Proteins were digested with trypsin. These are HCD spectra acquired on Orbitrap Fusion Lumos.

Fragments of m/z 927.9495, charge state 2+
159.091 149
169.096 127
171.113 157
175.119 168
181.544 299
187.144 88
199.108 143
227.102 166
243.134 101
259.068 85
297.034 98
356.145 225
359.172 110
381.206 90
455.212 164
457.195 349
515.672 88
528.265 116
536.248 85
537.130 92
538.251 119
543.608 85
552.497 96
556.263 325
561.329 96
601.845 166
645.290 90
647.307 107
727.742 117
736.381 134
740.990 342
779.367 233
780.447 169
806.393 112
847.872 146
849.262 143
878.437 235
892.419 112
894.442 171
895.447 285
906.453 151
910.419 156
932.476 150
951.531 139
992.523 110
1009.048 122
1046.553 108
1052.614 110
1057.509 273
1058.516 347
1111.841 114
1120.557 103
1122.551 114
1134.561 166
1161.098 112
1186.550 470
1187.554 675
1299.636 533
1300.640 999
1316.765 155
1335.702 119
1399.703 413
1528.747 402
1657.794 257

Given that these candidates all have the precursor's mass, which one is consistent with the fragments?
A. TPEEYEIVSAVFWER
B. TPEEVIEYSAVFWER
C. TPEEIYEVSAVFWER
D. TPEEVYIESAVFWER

B. The matched b and y ions number 5 for A, 9 for B, 6 for C and 7 for D.

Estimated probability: 0.99
Marked peaks: 1187.554: y9 iso1 | 1299.636: y10 | 1186.550: y9 | 457.195: b4 | 1058.516: y8 iso1 | 556.263: b5 | 1057.509: y8 | 356.145: internal PEE | 894.442: y7 | 175.119: y1 | 455.212: internal PEEV | 171.113: a2 | 159.091: imm. W | 199.108: b2 | 736.381: y5 | 538.251: b5-H2O | 528.265: a5